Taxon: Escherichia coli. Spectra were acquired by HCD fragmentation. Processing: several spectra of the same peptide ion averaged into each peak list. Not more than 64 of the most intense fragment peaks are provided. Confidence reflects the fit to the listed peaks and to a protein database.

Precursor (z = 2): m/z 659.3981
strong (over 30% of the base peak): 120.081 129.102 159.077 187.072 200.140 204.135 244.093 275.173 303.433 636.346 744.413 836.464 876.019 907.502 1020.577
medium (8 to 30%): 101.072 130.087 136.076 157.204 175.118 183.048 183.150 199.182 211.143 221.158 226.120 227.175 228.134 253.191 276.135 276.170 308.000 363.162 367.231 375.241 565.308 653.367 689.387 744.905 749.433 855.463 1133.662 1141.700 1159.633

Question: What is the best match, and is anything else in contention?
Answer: {"LALLASIAW[Trp->Kynurenin]VTR": 0.99}

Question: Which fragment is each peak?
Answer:
y1 175.118
y2 276.170
y3 375.241
y4 565.308
y5 636.346
y6 749.433
y7 836.464
y8 907.502
y9 1020.577
y10 1133.662

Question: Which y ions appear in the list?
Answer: y1, y2, y3, y4, y5, y6, y7, y8, y9 and y10.